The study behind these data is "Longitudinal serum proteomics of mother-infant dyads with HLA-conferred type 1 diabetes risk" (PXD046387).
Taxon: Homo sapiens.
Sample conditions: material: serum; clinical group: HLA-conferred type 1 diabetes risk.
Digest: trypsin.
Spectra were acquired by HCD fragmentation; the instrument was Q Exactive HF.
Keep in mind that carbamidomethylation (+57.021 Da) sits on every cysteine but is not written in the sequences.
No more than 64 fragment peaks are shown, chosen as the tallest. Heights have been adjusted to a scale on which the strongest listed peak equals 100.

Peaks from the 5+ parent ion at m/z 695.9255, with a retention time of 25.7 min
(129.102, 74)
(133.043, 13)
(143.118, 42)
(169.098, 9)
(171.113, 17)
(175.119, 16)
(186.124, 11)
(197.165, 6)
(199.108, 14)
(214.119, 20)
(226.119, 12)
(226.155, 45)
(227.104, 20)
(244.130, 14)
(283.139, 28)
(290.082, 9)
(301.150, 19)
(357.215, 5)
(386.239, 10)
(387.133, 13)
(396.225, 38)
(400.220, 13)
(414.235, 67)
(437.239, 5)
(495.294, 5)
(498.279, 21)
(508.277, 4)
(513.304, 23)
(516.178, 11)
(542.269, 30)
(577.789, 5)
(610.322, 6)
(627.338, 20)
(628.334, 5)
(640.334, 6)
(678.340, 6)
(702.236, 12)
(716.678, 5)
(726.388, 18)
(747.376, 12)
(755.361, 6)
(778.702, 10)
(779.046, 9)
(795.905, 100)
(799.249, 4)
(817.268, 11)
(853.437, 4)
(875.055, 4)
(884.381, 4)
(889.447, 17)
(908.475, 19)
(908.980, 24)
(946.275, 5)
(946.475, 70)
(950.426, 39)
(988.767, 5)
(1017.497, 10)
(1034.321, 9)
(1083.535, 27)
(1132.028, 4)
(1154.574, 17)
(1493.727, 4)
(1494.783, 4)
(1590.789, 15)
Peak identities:
m/z 175.119: y1 +R
m/z 498.279: y4 +HSV
m/z 726.388: y6 +VE
m/z 889.447: y7 +Y
m/z 946.475: y8 +G
m/z 1083.535: y9 +H
m/z 542.269: y9^2+
m/z 1154.574: y10 +A
m/z 577.789: y10^2+
m/z 1493.727: y13 +PEI
m/z 747.376: y13^2+
m/z 1590.789: y14 +P
m/z 795.905: y14^2+
m/z 908.475: y16^2+ +PK
m/z 678.340: y18^3+ +GC
m/z 716.678: y19^3+ +D
m/z 1132.028: y20^2+ +D
m/z 778.702: y21^3+ +A
m/z 875.055: y23^3+ +CE
m/z 214.119: b2 +[+43.0058]-AV
m/z 627.338: b6
m/z 853.437: b8 +PE
m/z 950.426: b26^3+
m/z 610.322: b6-NH3
m/z 186.124: a2
m/z 199.108: int. PE-CO
m/z 226.155: int. PK
m/z 227.104: int. PE
m/z 244.130: int. DK
m/z 290.082: int. EC
m/z 301.150: int. GDK
m/z 357.215: int. DKL
m/z 387.133: int. PEC
m/z 400.220: int. VGDK
m/z 414.235: int. GDKL
m/z 437.239: int. PPEI
m/z 508.277: int. PPEIA
m/z 516.178: int. PECE
m/z 702.236: int. PECEAD
m/z 133.043: immonium C(cam)
m/z 908.980: y16^2+ iso1
Likeliest peptide: [+43.0058]-AVGDKLPECEADDGCPKPPEIAHGYVEHSVR (60%) or AVGDK[+43.0058]LPECEADDGCPKPPEIAHGYVEHSVR (5%)